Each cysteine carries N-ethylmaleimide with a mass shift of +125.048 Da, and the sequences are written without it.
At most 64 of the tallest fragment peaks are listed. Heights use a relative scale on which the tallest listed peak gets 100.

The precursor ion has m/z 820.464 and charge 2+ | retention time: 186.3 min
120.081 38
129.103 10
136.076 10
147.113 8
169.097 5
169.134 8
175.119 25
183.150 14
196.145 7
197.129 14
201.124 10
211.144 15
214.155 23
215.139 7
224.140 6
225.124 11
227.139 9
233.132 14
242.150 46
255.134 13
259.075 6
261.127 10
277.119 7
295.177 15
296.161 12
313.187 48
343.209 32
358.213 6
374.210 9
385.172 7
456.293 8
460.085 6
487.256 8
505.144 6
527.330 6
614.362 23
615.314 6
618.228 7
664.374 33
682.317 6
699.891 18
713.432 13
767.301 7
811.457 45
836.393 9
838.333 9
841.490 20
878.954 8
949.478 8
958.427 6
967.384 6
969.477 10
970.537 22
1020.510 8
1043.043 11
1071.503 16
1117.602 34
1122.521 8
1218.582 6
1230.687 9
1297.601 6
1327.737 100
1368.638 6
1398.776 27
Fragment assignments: 175.119 is y1 +R | 343.209 is y3 +PA | 456.293 is y4 +L | 527.330 is y5 +A | 614.362 is y6 +S | 713.432 is y7 +V | 841.490 is y8 +Q | 970.537 is y9 +E | 1117.602 is y10 +F | 1230.687 is y11 +L | 1327.737 is y12 +P | 664.374 is y12^2+ | 1398.776 is y13 +A | 699.891 is y13^2+ | 242.150 is b2 +QL | 313.187 is b3 +A | 224.140 is b2-18 | 225.124 is b2-17 | 295.177 is b3-18 | 296.161 is b3-17 | 214.155 is a2 | 811.457 is parent-18^2+ | 169.097 is internal AP | 183.150 is internal PL-28 | 211.144 is internal PL | 277.119 is internal FE | 358.213 is internal PLF | 487.256 is internal PLFE | 615.314 is internal PLFEQ | 120.081 is immonium F
Hits:
  QLAPLFEQVSALPAR (prob. 0.99)
Protein: Uncharacterized protein (Dmel\CG4554, Q9W246); Protein positions: 1289-1303

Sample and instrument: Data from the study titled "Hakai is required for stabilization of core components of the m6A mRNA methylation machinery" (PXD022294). Sampled organism(s): Drosophila melanogaster. The sample: strain: S2R+; material: cells; genotype: control knockdown (lacZ dsRNA). Protease for the digest: trypsin. Spectra from Q Exactive Plus, fragmentation method HCD.